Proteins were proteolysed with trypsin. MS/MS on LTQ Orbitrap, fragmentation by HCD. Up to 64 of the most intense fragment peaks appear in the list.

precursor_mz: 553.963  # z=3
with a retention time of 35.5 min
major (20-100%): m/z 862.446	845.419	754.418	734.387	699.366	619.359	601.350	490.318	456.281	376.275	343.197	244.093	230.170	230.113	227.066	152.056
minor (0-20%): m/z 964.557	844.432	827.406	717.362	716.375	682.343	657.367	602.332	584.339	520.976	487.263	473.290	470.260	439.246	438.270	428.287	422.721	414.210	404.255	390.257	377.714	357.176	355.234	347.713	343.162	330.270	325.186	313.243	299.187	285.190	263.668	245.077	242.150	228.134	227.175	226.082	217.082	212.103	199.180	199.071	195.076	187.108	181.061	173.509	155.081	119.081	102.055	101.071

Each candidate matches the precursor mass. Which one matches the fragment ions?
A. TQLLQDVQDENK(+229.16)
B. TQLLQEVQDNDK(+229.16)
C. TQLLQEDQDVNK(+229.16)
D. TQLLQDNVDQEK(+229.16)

TQLLQDVQDENK(+229.16), choice A. Matches among the b and y ions: 10 for A, 5 for B, 6 for C and 6 for D.

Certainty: 99%
Assignments:
101.071: Q immonium
102.055: E immonium
199.180: int(LL-CO)
212.103: b2-H2O
217.082: int(DE-CO)
227.066: int(DE-H2O)
227.175: int(LL)
228.134: int(VQ)
230.113: b2
230.170: whole tag
242.150: int(QL)
244.093: int(QD)
245.077: int(DE)
325.186: b3-H2O
343.162: int(QDV)
343.197: b3
355.234: int(QLL)
357.176: int(LQD)
376.275: y1
422.721: y5-H2O(2+)
428.287: a4
438.270: b4-H2O
456.281: b4
470.260: int(LLQD)
473.290: y2-NH3
490.318: y2
584.339: b5
601.350: y3-H2O
602.332: y3-NH3
619.359: y3
682.343: b6-NH3
699.366: b6
716.375: y4-H2O
717.362: y4-NH3
734.387: y4
844.432: y5-H2O
845.419: y5-NH3
862.446: y5